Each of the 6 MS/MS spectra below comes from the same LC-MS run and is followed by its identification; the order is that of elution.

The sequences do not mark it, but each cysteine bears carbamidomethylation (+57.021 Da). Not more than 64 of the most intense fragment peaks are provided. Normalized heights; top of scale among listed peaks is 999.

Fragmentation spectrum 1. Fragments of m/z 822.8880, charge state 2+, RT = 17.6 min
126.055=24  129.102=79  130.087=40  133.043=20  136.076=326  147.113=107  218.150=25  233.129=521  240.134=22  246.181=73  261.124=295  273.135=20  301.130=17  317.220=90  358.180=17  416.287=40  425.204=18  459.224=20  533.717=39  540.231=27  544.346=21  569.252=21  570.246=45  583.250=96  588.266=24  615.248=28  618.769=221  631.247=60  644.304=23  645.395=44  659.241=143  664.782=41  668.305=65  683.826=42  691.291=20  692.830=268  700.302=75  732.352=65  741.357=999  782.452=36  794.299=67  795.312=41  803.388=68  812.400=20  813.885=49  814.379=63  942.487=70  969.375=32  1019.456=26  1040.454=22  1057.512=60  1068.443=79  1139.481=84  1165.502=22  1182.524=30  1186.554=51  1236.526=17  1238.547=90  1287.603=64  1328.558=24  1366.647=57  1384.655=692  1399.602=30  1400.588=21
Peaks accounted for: 147.11 (y1); 246.18 (y2); 317.22 (y3); 416.29 (y4); 544.35 (y5); 645.40 (y6); 782.45 (y7); 942.49 (y8); 1057.51 (y9); 1186.55 (y10); 1287.60 (y11); 644.30 (y11^2); 1384.66 (y12); 692.83 (y12^2); 741.36 (y13^2); 261.12 (b2); 358.18 (b3); 459.22 (b4); 588.27 (b5); 615.25 (b10^2); 1328.56 (b11); 664.78 (b11^2); 1399.60 (b12); 700.30 (b12^2); 129.10 (y1-H2O); 130.09 (y1-NH3); 1366.65 (y12-H2O); 683.83 (y12-H2O^2); 732.35 (y13-H2O^2); 691.29 (b12-H2O^2); 233.13 (a2); 813.89 (prec-H2O^2); 814.38 (prec-NH3^2); 425.20 (int PPTE); 540.23 (int PPTED); 133.04 (Imm-C(cam)); 136.08 (Imm-Y); 1400.59 (b12+i)
Putative peptide: YPPTEDCHTQVAVK [0.99]
Molecular formula: C71H109N19O24S
Mass error: +0.1 ppm
Precursor neutral mass: 1643.761 Da

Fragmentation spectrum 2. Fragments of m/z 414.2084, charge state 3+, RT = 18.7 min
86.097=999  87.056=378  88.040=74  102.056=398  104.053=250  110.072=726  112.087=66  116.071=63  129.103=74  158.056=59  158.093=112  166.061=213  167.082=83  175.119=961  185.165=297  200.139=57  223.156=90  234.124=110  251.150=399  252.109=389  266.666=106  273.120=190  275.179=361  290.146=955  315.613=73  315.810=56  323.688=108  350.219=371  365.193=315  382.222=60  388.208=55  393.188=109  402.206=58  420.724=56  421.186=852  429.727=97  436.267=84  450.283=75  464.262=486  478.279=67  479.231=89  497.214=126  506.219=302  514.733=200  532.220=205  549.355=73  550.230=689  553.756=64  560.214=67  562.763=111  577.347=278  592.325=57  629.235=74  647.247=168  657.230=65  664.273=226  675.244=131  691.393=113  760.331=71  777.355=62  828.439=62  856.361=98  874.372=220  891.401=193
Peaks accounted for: 175.12 (y1); 290.15 (y2); 421.19 (y3); 550.23 (y4); 664.27 (y5); 777.36 (y6); 891.40 (y7); 514.73 (y8^2); 350.22 (b3); 464.26 (b4); 577.35 (b5); 691.39 (b6); 158.09 (y1-NH3); 273.12 (y2-NH3); 532.22 (y4-H2O); 647.25 (y5-NH3); 760.33 (y6-NH3); 874.37 (y7-NH3); 506.22 (y8-NH3^2); 562.76 (y9-NH3^2); 402.21 (b7-NH3^2); 185.17 (a2); 436.27 (a4); 549.36 (a5); 223.16 (int IH-CO); 251.15 (int IH); 252.11 (int HN); 365.19 (int IHN); 478.28 (int IHNL); 479.23 (int HNLN); 86.10 (Imm-L/I); 87.06 (Imm-N); 88.04 (Imm-D); 102.06 (Imm-E); 104.05 (Imm-M); 110.07 (Imm-H); 112.09 (Imm-R-NH3)
Putative peptide: VIHNLNEMDR [0.99]
Molecular formula: C51H85N17O17S
Mass error: +0.3 ppm
Precursor neutral mass: 1239.603 Da

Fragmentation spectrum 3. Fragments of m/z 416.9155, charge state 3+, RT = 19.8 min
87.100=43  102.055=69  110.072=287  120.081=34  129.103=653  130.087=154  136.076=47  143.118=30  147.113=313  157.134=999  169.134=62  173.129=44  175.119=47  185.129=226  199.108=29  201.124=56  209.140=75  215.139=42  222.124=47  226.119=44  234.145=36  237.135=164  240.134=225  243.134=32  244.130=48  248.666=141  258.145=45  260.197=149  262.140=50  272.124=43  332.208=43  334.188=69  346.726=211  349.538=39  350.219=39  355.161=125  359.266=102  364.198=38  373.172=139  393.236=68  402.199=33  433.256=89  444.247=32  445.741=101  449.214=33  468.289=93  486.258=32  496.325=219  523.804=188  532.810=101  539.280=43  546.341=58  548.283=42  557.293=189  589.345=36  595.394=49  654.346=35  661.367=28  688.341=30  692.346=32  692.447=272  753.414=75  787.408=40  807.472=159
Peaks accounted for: 147.11 (y1); 260.20 (y2); 359.27 (y3); 496.33 (y4); 248.67 (y4^2); 595.39 (y5); 692.45 (y6); 346.73 (y6^2); 807.47 (y7); 468.29 (y8^2); 532.81 (y9^2); 589.35 (y10^2); 393.24 (y10^3); 185.13 (b2); 557.29 (b5); 654.35 (b6); 753.41 (b7); 445.74 (b8^2); 129.10 (y1-H2O); 130.09 (y1-NH3); 523.80 (y9-H2O^2); 539.28 (b5-H2O); 157.13 (a2); 209.14 (int VH-CO); 215.14 (int IE-CO); 237.14 (int VH); 240.13 (int EK-H2O); 243.13 (int IE); 244.13 (int KD); 258.15 (int EK); 334.19 (int PVH); 350.22 (int HVL); 355.16 (int EKD-H2O); 373.17 (int EKD); 433.26 (int PVHV); 449.21 (int DPVH); 486.26 (int IEKD); 546.34 (int PVHVL); 102.06 (Imm-E); 110.07 (Imm-H)
Putative peptide: AIEKDPVHVLK [0.99]
Molecular formula: C57H97N15O16
Mass error: +0.7 ppm
Precursor neutral mass: 1247.725 Da

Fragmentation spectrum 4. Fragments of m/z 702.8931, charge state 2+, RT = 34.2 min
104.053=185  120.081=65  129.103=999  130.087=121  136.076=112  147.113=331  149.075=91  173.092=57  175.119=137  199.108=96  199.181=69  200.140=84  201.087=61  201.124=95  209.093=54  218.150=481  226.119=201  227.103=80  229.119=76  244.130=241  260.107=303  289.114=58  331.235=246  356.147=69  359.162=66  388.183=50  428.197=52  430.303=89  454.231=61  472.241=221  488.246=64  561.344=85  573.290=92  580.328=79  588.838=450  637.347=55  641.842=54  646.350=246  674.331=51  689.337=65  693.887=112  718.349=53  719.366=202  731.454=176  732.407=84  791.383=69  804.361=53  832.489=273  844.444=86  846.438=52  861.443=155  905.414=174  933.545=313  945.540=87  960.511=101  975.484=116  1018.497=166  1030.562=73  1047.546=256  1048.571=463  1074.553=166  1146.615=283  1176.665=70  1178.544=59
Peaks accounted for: 147.11 (y1); 218.15 (y2); 331.24 (y3); 430.30 (y4); 561.34 (y5); 731.45 (y7); 933.55 (y9); 1048.57 (y10); 1176.67 (y11); 588.84 (y11^2); 646.35 (y12^2); 229.12 (b2); 472.24 (b4); 573.29 (b5); 674.33 (b6); 844.44 (b8); 975.48 (b9); 488.25 (b9^2); 1074.55 (b10); 129.10 (y1-H2O); 130.09 (y1-NH3); 200.14 (y2-H2O); 1030.56 (y10-H2O); 580.33 (y11-NH3^2); 637.35 (y12-H2O^2); 454.23 (b4-H2O); 201.12 (a2); 693.89 (prec-H2O^2); 244.13 (int DK); 359.16 (int DKD); 104.05 (Imm-M)
Putative peptide: LDKDTTGLMVIAK [0.99]
Molecular formula: C61H109N15O20S
Mass error: +1.6 ppm
Precursor neutral mass: 1403.772 Da

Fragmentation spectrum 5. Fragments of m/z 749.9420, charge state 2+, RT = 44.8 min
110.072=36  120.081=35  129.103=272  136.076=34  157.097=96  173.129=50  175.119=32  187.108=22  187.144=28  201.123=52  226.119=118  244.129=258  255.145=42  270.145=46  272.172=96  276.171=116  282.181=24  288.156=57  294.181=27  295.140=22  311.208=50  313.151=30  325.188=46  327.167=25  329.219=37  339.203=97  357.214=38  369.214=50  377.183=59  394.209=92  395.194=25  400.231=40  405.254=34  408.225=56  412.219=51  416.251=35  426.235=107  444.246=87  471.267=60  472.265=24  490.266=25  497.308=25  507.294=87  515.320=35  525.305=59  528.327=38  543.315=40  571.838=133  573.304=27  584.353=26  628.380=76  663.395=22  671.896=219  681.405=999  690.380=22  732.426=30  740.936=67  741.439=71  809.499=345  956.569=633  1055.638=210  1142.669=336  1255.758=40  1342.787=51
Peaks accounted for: 175.12 (y1); 272.17 (y2); 400.23 (y3); 471.27 (y4); 584.35 (y5); 681.41 (y6); 809.50 (y7); 405.25 (y7^2); 956.57 (y8); 1055.64 (y9); 528.33 (y9^2); 1142.67 (y10); 571.84 (y10^2); 1255.76 (y11); 628.38 (y11^2); 1342.79 (y12); 671.90 (y12^2); 157.10 (b2); 244.13 (b3); 357.21 (b4); 444.25 (b5); 543.32 (b6); 690.38 (b7); 255.15 (y2-NH3); 226.12 (b3-H2O); 339.20 (b4-H2O); 426.24 (b5-H2O); 525.31 (b6-H2O); 129.10 (a2); 329.22 (a4); 416.25 (a5); 515.32 (a6); 740.94 (prec-H2O^2); 173.13 (int SL-CO); 187.11 (int VS); 201.12 (int SL); 270.15 (int SLS-H2O); 276.17 (int FK); 282.18 (int PIA); 288.16 (int SLS); 507.29 (int PIAQP); 120.08 (Imm-F); 472.27 (y4+i); 741.44 (prec-H2O^2+i)
Putative peptide: GVSLSVFKPIAQPR [0.99]
Molecular formula: C69H115N19O18
Mass error: +1.8 ppm
Precursor neutral mass: 1497.869 Da

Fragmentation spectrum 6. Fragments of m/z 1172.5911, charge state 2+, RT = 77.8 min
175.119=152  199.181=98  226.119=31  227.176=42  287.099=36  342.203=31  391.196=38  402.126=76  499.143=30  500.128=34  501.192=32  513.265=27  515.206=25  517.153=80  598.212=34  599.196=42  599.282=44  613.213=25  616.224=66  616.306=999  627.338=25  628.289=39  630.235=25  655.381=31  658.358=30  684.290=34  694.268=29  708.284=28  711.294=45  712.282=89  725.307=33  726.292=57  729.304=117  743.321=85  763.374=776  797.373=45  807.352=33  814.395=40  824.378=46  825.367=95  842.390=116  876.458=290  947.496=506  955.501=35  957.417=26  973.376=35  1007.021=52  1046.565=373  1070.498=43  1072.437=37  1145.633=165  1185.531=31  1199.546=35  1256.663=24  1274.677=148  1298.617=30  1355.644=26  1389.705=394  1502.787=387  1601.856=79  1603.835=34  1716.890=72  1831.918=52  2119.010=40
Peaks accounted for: 175.12 (y1); 391.20 (y3); 616.31 (y5); 763.37 (y6); 876.46 (y7); 947.50 (y8); 1046.57 (y9); 1145.63 (y10); 1274.68 (y11); 1389.71 (y12); 1502.79 (y13); 1601.86 (y14); 1716.89 (y15); 1831.92 (y16); 227.18 (b2); 342.20 (b3); 513.27 (b5); 628.29 (b6); 743.32 (b7); 842.39 (b8); 1070.50 (b10); 1199.55 (b11); 1298.62 (b12); 599.28 (y5-NH3); 1256.66 (y11-H2O); 725.31 (b7-H2O); 726.29 (b7-NH3); 824.38 (b8-H2O); 825.37 (b8-NH3); 199.18 (a2); 814.40 (a8); 226.12 (int PQ); 287.10 (int DGN); 402.13 (int DGND)
Putative peptide: LIDGNDDVIDEVVALFPQTDR [0.99]
Molecular formula: C102H162N26O37
Mass error: +3.5 ppm
Precursor neutral mass: 2343.168 Da

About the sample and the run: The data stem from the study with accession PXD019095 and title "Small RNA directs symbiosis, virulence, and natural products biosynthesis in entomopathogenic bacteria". The sample is from Photorhabdus laumondii. Proteins were proteolysed with trypsin. Mass spectrometer: Q Exactive.